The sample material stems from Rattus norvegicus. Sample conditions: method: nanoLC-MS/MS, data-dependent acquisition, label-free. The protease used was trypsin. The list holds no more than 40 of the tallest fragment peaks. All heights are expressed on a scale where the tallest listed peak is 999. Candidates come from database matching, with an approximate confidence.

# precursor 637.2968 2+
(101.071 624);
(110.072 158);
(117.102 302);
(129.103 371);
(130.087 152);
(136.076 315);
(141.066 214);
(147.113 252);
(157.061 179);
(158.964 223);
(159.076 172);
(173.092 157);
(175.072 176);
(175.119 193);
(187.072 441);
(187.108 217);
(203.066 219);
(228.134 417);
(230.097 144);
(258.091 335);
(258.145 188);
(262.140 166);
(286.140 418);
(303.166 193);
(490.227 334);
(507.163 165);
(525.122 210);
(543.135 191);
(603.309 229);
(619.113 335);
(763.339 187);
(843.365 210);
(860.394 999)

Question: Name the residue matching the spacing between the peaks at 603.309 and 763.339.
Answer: The step is 160.030; cysteine (C) with carbamidomethylation has residue mass 160.031 and matches it.

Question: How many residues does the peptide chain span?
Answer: 11 amino acid residues.

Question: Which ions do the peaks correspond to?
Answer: y1 = 147.113 | y2 = 262.140 | y4 = 490.227 | y5 = 603.309 | y6 = 763.339 | y7 = 860.394 | b2 = 187.072 | b3 = 286.140 | y1-H2O = 129.103 | y1-NH3 = 130.087 | y7-NH3 = 843.365 | a2 = 159.076 | a3 = 258.145 | internal VQ = 228.134 | internal PC(cam)-CO = 230.097 | internal PC(cam) = 258.091 | imm(Q) = 101.071

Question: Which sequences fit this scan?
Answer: ADVQPC(cam)LNNDK - 0.99

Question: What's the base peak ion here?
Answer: You are looking at y7 at m/z 860.394, which corresponds to the last 7 residues (PCLNNDK), charge 1+.

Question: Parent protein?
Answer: Fc gamma binding protein (Fcgbp, A0A8I5ZQD3), residues 2532 to 2542 (other genes whose proteins hold it: 1).

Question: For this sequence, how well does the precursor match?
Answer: Against the calculated m/z of 637.2957, the error is +1.7 ppm.